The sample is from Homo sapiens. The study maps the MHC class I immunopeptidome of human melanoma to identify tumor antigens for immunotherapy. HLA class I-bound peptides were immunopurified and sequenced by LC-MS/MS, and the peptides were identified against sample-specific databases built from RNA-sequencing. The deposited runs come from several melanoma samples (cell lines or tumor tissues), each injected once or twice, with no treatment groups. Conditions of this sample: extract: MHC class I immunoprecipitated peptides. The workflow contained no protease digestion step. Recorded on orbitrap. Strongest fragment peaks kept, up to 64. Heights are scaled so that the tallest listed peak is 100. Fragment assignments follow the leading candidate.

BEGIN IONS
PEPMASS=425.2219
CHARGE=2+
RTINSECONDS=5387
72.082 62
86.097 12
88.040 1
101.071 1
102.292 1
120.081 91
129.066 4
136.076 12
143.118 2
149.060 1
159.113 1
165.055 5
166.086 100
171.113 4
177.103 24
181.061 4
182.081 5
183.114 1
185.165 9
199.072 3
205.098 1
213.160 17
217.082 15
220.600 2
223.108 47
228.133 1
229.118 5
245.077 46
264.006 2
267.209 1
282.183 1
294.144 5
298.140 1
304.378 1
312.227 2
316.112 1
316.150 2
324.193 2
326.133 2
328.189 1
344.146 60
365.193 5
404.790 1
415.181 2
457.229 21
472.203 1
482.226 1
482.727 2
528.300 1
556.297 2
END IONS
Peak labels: 166.086 y(1) +F, 223.108 y(2) +G, 294.144 y(3) +A, 245.077 b(2) +DE, 344.146 b(3) +V, 457.229 b(4) +L, 556.297 b(5) +V, 205.098 y(2)-H2O, 326.133 b(3)-H2O, 88.040 a(1), 217.082 a(2), 316.150 a(3), 528.300 a(5), 101.071 int. AG-CO, 129.066 int. AG, 143.118 int. VA-CO, 171.113 int. VA, 185.165 int. VL-CO, 213.160 int. VL, 228.133 int. VAG, 229.118 int. EV, 312.227 int. VLV, 72.082 V immonium, 86.097 L/I immonium, 120.081 F immonium
Sequence: DEVLVAGF
Confidence: 99%
Other possibilities: none
Elemental formula: C39H60N8O13; Calculated monoisotopic mass: 848.4280 Da; Error: +1.5 ppm; Explained intensity: 86%; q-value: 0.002; Protein match: Small ribosomal subunit protein uS12 (RPS23, P62266); Protein positions: 98-105; Protein's organism: Homo sapiens; Stretches of unproven order: D1-E2